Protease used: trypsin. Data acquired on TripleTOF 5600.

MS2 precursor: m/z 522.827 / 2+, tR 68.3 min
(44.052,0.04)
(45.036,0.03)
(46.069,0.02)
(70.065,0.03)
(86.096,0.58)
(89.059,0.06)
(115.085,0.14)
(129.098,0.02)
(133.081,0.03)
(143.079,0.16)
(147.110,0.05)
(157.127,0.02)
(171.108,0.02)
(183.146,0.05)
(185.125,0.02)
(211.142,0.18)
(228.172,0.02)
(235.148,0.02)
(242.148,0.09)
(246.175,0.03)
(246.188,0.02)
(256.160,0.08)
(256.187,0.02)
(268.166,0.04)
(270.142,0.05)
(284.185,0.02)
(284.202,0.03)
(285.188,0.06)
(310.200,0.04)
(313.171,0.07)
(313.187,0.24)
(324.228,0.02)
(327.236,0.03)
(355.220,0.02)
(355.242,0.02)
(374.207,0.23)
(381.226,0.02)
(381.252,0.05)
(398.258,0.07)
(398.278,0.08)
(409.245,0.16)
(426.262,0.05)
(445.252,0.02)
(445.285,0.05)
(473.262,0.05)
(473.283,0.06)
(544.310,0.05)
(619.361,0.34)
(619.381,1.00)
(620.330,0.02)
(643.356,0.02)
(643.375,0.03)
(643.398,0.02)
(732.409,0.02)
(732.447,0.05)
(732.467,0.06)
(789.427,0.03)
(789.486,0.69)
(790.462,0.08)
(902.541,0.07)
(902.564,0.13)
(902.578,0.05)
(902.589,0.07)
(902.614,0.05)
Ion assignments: y1 +K = 147.11 | y2 +V = 246.18 | y3 +Y = 409.25 | y5 +PI = 619.38 | y5++ = 310.20 | y6 +I = 732.47 | y7 +G = 789.49 | y8 +L = 902.58 | b2 +AA = 143.08 | b3 +L = 256.16 | b4 +G = 313.19 | b5 +I = 426.26 | a2 = 115.09 | a3 = 228.17 | a4 = 285.19 | a5 = 398.28 | internal-IP-CO = 183.15 | internal-AL = 185.13 | internal-IP = 211.14 | internal-ALG = 242.15 | internal-GIP = 268.17 | internal-IPI = 324.23 | internal-PIY = 374.21 | internal-LGIP = 381.25 | internal-PIYV = 473.28 | immonium P = 70.07 | immonium L/I = 86.10
Top hit: AALGIPIYVK
Conf.: secure, 99%
Molecular formula: C51H85N11O12
Monoisotopic mass: 1043.6379 Da
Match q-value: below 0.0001
Protein match: Dihydroorotate dehydrogenase A (fumarate) (pyrD, A5VHS3)
Protein positions: 162-171